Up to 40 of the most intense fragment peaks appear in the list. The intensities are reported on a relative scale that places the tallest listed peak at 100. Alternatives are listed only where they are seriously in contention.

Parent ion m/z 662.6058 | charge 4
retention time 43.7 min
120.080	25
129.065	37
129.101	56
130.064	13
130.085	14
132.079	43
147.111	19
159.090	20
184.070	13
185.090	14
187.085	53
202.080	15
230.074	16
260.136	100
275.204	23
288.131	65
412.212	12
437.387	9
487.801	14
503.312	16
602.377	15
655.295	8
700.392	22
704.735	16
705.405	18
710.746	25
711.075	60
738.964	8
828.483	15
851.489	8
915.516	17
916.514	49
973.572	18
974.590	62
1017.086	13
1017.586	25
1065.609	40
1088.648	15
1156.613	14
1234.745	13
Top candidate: TWN[Deamidated]DPSVQQDIKFLPFKVVEKK (80%); alternatively TWNDPSVQQDIKFLPFKVVEKK as its M+1 isotope (10%)
Either deamidation, or the instrument picked a heavier isotope.
Source protein: Endoplasmic reticulum chaperone BiP (HSPA5, P11021) | Location: 102-123 | Protein's organism: Homo sapiens | Neutral mass: 2646.394 Da
Peak labels for the first candidate:
120.080	25 "Imm-F"
129.065	37 "unassigned"
129.101	56 "y1-H2O"
130.064	13 "unassigned"
130.085	14 "y1-NH3"
132.079	43 "unassigned"
147.111	19 "y1"
159.090	20 "Imm-W"
184.070	13 "unassigned"
185.090	14 "PS internal"
187.085	53 "unassigned"
202.080	15 "unassigned"
230.074	16 "unassigned"
260.136	100 "a2"
275.204	23 "y2"
288.131	65 "b2"
412.212	12 "PSVQ internal"
437.387	9 "unassigned"
487.801	14 "y8^2"
503.312	16 "y4"
602.377	15 "y5"
655.295	8 "PSVQQD internal"
700.392	22 "PFKVVE internal"
704.735	16 "unassigned"
705.405	18 "unassigned"
710.746	25 "y18^3"
711.075	60 "y18^3+i"
738.964	8 "unassigned"
828.483	15 "unassigned"
851.489	8 "y14-NH3^2"
915.516	17 "y15-NH3^2"
916.514	49 "unassigned"
973.572	18 "y16^2"
974.590	62 "y8"
1017.086	13 "y17^2"
1017.586	25 "y17^2+i"
1065.609	40 "y18^2"
1088.648	15 "unassigned"
1156.613	14 "unassigned"
1234.745	13 "y10"

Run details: Sample origin: Homo sapiens. Peptides were produced with trypsin as the protease. The experiment used HCD for fragmentation.